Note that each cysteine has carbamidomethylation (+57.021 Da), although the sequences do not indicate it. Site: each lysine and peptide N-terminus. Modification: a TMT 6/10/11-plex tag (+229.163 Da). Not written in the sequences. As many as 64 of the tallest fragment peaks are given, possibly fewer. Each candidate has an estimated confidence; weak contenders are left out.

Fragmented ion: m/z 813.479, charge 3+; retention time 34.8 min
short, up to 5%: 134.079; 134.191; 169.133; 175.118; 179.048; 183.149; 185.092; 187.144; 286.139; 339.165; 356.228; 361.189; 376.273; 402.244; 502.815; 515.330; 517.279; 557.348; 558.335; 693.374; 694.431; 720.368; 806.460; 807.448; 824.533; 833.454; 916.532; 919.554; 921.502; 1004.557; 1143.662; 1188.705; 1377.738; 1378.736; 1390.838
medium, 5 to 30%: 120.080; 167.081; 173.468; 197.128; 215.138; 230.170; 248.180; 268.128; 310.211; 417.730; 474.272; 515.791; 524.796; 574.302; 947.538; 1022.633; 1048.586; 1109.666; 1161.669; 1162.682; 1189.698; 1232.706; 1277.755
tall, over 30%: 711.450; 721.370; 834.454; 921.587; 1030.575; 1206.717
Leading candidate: TGEGFILTLAPSTPIPVLLNR 99%
Molecular formula: C110[13C]4H189N26[15N]O31 | Intensity explained: 81% | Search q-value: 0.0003 | From protein: FAD-binding FR-type domain-containing protein (CTHT_0067640, G0SGU8) | Taxon: Chaetomium thermophilum | Order not fixed by the main ion series: T1-E3, P16-V17, L19-N20
Peak assignments:
y(1) 175.118
y(3) 402.244
y(4) 515.330
y(6) 711.450
y(6)++ 356.228
y(7) 824.533
y(8) 921.587
y(9) 1022.633
y(10) 1109.666
y(11) 1206.717
y(12) 1277.755
y(13) 1390.838
b(3) 517.279
b(4) 574.302
b(5) 721.370
b(6) 834.454
b(7) 947.538
b(8) 1048.586
b(9) 1161.669
b(10) 1232.706
y(9)-H2O++ 502.815
y(11)-H2O 1188.705
y(11)-NH3 1189.698
b(8)-H2O 1030.575
b(9)-H2O 1143.662
a(5) 693.374
a(6) 806.460
internal-PS-H2O 167.081
internal-PV-CO 169.133
internal-PS 185.092
internal-LT-CO 187.144
internal-PV 197.128
internal-LT 215.138
internal-PST-H2O 268.128
internal-PST 286.139
internal-IPV 310.211
Imm-F 120.080
cleaved tag 230.170
b(9) isotope 1162.682

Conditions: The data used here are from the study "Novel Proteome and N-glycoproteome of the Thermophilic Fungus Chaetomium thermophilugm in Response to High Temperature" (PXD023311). Organism: Thermochaetoides thermophila. The sample: strain: CGMCC 3.17990; material: mycelium; medium: CCM medium; time: 3 days growth; temperature: 30, 50 and 55 °C mixed in one TMT set; fraction: 12. The peptides come from proteins digested with trypsin. Acquisition details: instrument Q Exactive Plus, fragmentation HCD.